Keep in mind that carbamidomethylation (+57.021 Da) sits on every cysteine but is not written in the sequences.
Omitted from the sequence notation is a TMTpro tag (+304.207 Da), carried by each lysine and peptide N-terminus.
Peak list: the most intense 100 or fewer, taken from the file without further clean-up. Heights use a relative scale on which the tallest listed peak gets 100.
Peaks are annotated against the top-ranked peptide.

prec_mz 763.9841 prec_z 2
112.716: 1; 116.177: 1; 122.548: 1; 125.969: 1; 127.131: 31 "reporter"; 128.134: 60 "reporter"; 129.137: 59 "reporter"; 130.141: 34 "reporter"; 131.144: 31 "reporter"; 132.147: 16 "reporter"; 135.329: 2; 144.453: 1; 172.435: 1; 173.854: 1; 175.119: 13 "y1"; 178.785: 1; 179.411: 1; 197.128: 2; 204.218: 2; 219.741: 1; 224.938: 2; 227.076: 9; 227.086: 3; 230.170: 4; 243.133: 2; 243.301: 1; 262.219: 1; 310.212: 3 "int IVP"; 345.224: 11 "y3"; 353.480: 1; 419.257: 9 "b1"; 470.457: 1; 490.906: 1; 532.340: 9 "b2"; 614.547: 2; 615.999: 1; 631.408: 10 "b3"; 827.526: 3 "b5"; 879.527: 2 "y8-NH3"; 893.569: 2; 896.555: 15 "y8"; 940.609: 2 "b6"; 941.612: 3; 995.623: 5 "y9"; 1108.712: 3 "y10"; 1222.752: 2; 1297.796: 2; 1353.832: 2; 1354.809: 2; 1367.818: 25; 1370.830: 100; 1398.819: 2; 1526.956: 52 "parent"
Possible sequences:
1. NIVPVLIEGLR [high]
Modified residues: only the fixed ones | Elemental formula: C64[13C]7H124N16[15N]2O18 | Calculated mass: 1525.9517 Da | Explained intensity: 66% | Backbone bonds with an ion: 7 of 10 | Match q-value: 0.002 | Neutral mass: 1525.954 Da | Residues the ladder does not order: P4-V5, I7-E8, G9-L10

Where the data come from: Digestion of the proteins employed trypsin. The instrument was Orbitrap Exploris 480. These are deconvoluted peaks, so an ion of higher charge, the precursor included, can appear at its 1+ m/z.